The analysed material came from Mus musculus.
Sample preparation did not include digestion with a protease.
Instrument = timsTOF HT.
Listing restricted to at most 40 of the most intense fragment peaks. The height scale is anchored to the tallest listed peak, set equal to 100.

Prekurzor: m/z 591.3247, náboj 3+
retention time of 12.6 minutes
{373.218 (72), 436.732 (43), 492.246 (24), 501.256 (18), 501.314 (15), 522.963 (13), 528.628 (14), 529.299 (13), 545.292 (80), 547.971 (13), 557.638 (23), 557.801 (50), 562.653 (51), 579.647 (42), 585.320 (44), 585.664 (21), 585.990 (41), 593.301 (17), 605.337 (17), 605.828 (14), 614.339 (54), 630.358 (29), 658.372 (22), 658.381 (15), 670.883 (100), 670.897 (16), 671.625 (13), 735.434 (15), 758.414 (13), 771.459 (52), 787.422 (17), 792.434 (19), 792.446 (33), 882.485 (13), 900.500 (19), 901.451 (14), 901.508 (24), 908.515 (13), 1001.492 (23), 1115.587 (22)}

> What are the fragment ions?
373.218 = y3 +PRT, 501.314 = y4 +K, 630.358 = y5 +E, 758.414 = y6 +Q, 436.732 = y7^2+ +N, 1001.492 = y8 +E, 501.256 = y8^2+, 557.801 = y9^2+ +I, 614.339 = y10^2+ +I, 670.883 = y11^2+ +L, 792.446 = y13^2+ +DK, 528.628 = y13^3+, 545.292 = b5, 658.381 = b6 +I, 771.459 = b7 +I, 900.500 = b8 +E, 492.246 = y8-18^2+, 605.337 = y10-18^2+, 605.828 = y10-17^2+, 882.485 = b8-18, 585.320 = precursor-18^3+

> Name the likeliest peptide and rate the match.
STDKLIIENQEKPRT
Confidence: 0.99
Lower-ranked matches: none